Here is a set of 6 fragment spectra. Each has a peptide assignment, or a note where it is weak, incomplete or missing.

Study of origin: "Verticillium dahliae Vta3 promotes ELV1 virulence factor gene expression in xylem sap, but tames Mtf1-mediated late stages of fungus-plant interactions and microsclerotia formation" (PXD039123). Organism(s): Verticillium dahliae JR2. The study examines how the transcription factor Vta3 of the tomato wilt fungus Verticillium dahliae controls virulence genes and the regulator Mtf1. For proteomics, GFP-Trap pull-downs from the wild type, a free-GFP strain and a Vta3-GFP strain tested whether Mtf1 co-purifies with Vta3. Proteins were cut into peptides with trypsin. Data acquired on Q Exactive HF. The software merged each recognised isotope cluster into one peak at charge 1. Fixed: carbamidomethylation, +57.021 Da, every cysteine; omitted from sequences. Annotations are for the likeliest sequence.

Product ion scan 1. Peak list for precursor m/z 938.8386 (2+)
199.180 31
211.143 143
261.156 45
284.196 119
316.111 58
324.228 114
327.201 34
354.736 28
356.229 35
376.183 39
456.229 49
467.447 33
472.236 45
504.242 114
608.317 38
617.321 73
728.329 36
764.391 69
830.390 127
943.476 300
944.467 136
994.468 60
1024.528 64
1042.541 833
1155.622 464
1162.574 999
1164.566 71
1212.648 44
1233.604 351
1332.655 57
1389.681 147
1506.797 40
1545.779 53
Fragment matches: -
Proposed sequence: no reliable match

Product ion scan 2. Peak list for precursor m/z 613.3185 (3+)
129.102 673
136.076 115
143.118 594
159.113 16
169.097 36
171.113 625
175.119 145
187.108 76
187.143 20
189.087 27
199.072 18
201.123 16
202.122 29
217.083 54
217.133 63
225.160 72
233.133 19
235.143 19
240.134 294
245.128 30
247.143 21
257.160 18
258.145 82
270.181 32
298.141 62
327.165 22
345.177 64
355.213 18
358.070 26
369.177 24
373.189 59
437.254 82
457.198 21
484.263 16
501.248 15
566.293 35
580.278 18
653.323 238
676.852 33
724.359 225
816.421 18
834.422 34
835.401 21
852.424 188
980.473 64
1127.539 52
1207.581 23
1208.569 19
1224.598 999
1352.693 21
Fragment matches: -
Proposed sequence: no reliable match

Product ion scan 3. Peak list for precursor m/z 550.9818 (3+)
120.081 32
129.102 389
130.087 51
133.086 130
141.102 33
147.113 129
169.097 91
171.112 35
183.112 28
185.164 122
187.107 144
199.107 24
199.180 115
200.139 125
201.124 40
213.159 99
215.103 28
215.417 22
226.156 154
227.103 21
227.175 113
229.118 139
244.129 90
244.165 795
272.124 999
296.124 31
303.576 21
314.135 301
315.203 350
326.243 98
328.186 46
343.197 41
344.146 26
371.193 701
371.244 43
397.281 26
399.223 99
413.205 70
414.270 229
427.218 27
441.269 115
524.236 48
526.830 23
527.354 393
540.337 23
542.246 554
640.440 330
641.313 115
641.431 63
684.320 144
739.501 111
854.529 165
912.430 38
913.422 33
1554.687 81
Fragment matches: -
Proposed sequence: unassigned

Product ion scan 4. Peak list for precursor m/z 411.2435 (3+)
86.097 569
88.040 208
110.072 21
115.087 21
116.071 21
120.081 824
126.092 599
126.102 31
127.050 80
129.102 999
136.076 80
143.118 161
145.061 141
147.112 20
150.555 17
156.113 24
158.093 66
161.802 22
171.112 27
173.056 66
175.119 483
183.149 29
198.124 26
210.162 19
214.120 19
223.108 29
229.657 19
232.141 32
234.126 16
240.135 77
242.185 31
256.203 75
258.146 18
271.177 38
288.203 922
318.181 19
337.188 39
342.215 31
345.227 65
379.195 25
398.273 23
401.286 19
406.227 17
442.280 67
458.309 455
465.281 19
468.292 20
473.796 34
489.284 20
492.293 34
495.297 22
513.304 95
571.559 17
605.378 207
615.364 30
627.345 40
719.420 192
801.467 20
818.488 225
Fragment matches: 86.097 [L/I immonium], 88.040 [D immonium], 120.081 [F immonium], 158.093 [y1-NH3], 175.119 [y1], 214.120 [int GGV], 232.141 [y2], 242.185 [b2], 318.181 [int GLF], 342.215 [int KGGV], 345.227 [y3], 492.293 [y4], 605.378 [y5], 627.345 [b7]
Proposed sequence: LKGGVDGLFLGR, probability 0.70

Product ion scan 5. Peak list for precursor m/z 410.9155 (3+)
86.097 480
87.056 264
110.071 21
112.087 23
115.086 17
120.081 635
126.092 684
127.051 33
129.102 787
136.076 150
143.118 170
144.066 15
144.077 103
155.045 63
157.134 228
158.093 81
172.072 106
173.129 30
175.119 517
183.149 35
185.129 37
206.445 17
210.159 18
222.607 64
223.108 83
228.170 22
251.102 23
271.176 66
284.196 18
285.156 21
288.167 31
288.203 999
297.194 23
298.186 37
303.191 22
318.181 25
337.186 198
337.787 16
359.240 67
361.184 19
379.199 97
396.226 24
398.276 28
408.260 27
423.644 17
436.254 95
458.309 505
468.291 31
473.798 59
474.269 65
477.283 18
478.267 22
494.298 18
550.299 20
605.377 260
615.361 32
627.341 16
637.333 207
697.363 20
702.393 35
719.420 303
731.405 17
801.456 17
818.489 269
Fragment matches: -
Proposed sequence: unassigned

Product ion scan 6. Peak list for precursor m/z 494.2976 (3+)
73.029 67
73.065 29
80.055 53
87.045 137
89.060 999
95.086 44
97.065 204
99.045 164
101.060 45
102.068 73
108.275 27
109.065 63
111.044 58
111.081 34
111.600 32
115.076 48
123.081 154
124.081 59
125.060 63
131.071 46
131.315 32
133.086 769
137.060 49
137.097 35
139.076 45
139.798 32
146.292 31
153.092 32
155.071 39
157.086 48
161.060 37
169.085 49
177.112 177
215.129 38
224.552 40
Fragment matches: -
Proposed sequence: unknown